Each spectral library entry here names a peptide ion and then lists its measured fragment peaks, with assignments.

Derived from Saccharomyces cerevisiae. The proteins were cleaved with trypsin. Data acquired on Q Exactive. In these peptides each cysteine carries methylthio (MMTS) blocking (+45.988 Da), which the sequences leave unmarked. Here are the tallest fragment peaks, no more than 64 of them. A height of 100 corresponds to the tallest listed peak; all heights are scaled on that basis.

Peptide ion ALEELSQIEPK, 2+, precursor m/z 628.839
87.055	3	?
97.485	7	?
101.071	3	Imm-Q
102.055	15	Imm-E
120.080	11	?
129.102	27	y1-18
130.086	9	y1-17
136.075	10	?
147.112	20	y1
157.133	100	a2
158.091	14	?
158.963	5	?
173.127	67	int(LS-28)
175.118	3	?
185.128	64	b2
186.086	10	?
201.122	18	int(LS)
215.137	3	int(LE-28)
216.096	12	int(SQ)
221.127	11	?
226.154	10	y2-18
231.096	5	int(EE-28)
241.080	4	int(EE-18)
242.148	3	int(QI)
243.132	14	int(LE)
244.164	68	y2
246.155	3	?
259.092	17	int(EE)
269.123	4	?
270.142	4	?
298.137	12	?
310.174	4	?
314.170	13	b3
316.148	11	?
329.181	5	int(LSQ)
354.165	10	int(LEE-18)
355.196	28	y3-18
372.174	14	int(LEE)
373.206	9	y3
440.213	4	?
441.199	5	?
443.210	13	b4
458.222	11	int(ELSQ)
472.249	4	?
486.290	13	y4
551.241	3	?
556.306	4	?
571.303	3	?
614.349	9	y5
682.332	4	?
700.348	4	?
701.378	47	y6
728.495	3	?
755.375	47	?
814.464	31	y7
839.461	12	?
871.420	4	?
940.521	5	?
941.440	11	?
942.592	3	?
943.500	28	y8
1054.527	11	y9-18
1055.535	26	?
1072.542	45	y9
Conf.: almost certain, 99%

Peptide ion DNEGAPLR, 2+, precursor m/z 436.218
70.029	5	?
70.066	54	Imm-P
72.081	27	?
84.045	7	Imm-E-18
84.081	27	?
86.097	60	Imm-L/I
87.055	6	Imm-N
88.040	40	a1
97.478	4	?
102.055	8	Imm-E
110.071	25	?
129.102	52	?
130.086	6	?
136.075	5	?
138.055	10	?
143.045	5	?
145.097	6	?
147.113	13	?
157.096	4	?
169.133	5	?
173.091	5	?
175.118	49	y1
183.149	6	int(PL-28)
185.056	19	?
193.131	14	?
195.039	12	?
201.123	3	?
202.082	13	a2
204.134	7	?
211.143	6	int(PL)
212.066	12	b2-18
213.050	26	b2-17
223.155	6	?
230.076	41	b2
244.164	5	?
254.149	6	?
284.170	3	?
288.203	5	y2
293.086	6	?
331.196	4	?
335.097	4	?
342.093	10	b3-17
353.108	10	?
359.120	5	b3
363.257	3	?
364.263	6	?
368.229	16	y3-17
371.118	6	?
381.103	5	?
385.255	100	y3
399.114	17	b4-17
414.235	6	?
419.207	7	?
424.147	6	?
456.292	26	y4
501.312	6	?
513.313	88	y5
572.349	7	?
585.333	7	?
624.347	8	y6-18
642.354	36	y6
698.425	4	?
739.369	3	y7-17
749.349	6	?
Conf.: almost certain, 99%